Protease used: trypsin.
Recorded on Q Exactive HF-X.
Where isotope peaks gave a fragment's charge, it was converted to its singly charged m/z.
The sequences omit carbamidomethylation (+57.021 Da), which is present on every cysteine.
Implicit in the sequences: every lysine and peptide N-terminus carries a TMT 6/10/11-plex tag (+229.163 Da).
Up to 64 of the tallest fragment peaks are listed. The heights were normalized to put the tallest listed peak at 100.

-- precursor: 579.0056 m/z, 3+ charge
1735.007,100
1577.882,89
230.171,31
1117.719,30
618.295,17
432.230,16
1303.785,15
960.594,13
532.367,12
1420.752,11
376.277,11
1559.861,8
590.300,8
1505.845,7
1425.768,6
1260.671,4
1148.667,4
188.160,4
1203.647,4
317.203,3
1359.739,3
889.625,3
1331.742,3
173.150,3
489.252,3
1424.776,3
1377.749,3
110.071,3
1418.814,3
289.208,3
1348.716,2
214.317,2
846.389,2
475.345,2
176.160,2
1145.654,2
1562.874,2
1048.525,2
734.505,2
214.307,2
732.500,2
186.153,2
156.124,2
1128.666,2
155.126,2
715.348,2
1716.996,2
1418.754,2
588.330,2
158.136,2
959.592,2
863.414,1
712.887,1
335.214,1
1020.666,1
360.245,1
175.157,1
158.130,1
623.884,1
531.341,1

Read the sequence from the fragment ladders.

From precursor m/z 579.0056 and charge 3+, the neutral mass comes to 1733.995 Da.

y series read C-terminus first; origin at water plus a proton (19.018):
y1 376.277: +357.259 = K(+229.16)
y2 475.345: +99.068 = V
y3 532.367: +57.022 = G
y4 889.625: +357.258 = K(+229.16)
y5 1020.666: +131.041 = M
y6 1117.719: +97.053 = P
y 1303.785: +186.066 = a mass that would fit W, or A + D, or E + G
y 1418.814: +115.029 = D
Mass difference, last y ion to MH+: 316.19 = S with the terminal +229.16

Beginning at a proton (1.007), read the b ions from the N-terminus:
b1 317.203: +316.196 = S with the terminal +229.16
b2 432.230: +115.027 = D
b3 489.252: +57.022 = G
b4 618.295: +129.043 = E
b5 715.348: +97.053 = P
b6 846.389: +131.041 = M
b7 1203.647: +357.258 = K(+229.16)
b8 1260.671: +57.024 = G
b9 1359.739: +99.068 = V
End of the b ladder to MH+ - H2O: 357.25 = K(+229.16)

The spectrum is assigned to SDGEPMKGVK, calculated mass 1733.995 Da.

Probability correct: 99%
Fragment ions:
mz,ion
230.171,whole tag
289.208,a1
317.203,b1
376.277,y1
432.230,b2
475.345,y2
489.252,b3
532.367,y3
590.300,a4
618.295,b4
623.884,y7^2
715.348,b5
846.389,b6
889.625,y4
1020.666,y5
1117.719,y6
1203.647,b7
1260.671,b8
1303.785,y8
1331.742,a9
1359.739,b9
1418.814,y9
1735.007,precursor